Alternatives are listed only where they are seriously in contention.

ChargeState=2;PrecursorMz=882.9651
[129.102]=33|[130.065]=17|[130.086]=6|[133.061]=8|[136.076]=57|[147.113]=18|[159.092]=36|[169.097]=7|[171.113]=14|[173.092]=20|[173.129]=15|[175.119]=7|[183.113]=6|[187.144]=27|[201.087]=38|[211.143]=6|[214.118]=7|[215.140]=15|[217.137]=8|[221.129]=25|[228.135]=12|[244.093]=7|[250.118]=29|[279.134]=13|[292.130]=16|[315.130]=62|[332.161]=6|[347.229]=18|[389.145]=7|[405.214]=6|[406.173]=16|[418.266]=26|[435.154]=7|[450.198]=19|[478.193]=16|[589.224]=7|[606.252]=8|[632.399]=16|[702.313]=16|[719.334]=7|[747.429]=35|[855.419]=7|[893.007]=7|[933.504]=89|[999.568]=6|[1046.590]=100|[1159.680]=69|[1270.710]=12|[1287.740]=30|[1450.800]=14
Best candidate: AENYQLLWDTIASLK
Reliability: 0.99
Lower-ranked matches: none in contention
Precursor mass error: +3.5 ppm | Matched intensity: 80% | Bonds covered: 11 of 14 | Protein match: Discs large MAGUK scaffold protein 2 gamma (Dlg2, A0A2L2P590) | Residues: 15-29 | Species: Mus musculus | Precursor neutral mass: 1763.916 Da
Peak identities: {"129.102": "y1-H2O", "130.086": "y1-NH3", "136.076": "imm(Y)", "147.113": "y1", "159.092": "imm(W)", "173.092": "a2", "187.144": "internal TI-CO", "201.087": "b2", "215.140": "internal TI", "244.093": "internal EN", "292.130": "internal YQ", "315.130": "b3", "347.229": "y3", "405.214": "internal YQL", "406.173": "internal NYQ", "418.266": "y4", "450.198": "a4", "478.193": "b4", "589.224": "b5-NH3", "606.252": "b5", "632.399": "y6", "702.313": "b6-NH3", "719.334": "b6", "747.429": "y7", "933.504": "y8", "1046.590": "y9", "1159.680": "y10", "1270.710": "y11-NH3", "1287.740": "y11", "1450.800": "y12"}

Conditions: Sample origin: Mus musculus. Experimental condition: material: brain. Proteins were digested with trypsin. Instrument = Q Exactive.